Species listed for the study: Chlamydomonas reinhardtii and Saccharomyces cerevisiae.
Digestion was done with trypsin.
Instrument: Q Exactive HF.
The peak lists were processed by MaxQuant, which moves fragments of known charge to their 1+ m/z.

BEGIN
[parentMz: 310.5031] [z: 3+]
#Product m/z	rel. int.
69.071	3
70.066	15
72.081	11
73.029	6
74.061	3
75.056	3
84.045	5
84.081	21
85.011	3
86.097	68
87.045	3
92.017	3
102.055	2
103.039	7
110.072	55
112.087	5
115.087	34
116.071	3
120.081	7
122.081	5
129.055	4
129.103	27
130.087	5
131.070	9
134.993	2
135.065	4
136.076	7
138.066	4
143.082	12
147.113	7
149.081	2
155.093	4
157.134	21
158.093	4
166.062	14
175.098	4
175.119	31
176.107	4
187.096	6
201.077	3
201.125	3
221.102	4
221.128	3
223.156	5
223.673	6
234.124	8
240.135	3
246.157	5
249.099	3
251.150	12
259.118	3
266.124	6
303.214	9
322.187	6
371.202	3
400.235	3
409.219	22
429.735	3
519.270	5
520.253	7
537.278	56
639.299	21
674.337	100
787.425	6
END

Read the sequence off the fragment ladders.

In neutral form, the 3+ precursor at m/z 310.5031 has a mass of 928.487 Da.

With water plus a proton (19.018) as the starting point, the y ladder from the C-terminus reads:
y1 175.119: +156.101 = R
y2 246.157: +71.038 = A
y3 409.219: +163.062 = Y
y4 537.278: +128.059 = Q
y5 674.337: +137.059 = H
y6 787.425: +113.088 = L/I
From the final y ion to the whole peptide (MH+): 142.07 = a mass that would fit A + A

Combined: <142.07>LHQYAR. These steps give only the mass of each gap. L stands for leucine or isoleucine, which have the same mass.

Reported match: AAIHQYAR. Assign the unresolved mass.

142.07: AA, 142.074 by calculation
Its calculated mass is 928.488 Da, and the precursor gives 928.487.

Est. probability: 0.99
Peak labels: {"84.045": "Imm-Q-NH3", "86.097": "Imm-L/I", "110.072": "Imm-H", "112.087": "Imm-R-NH3", "115.087": "a2", "136.076": "Imm-Y", "143.082": "b2", "158.093": "y1-NH3", "175.119": "y1", "223.156": "int(IH-CO)", "246.157": "y2", "251.150": "int(IH)", "266.124": "int(HQ)", "322.187": "int(AIH)", "409.219": "y3", "429.735": "y7++", "519.270": "y4-H2O", "520.253": "y4-NH3", "537.278": "y4", "674.337": "y5", "787.425": "y6"}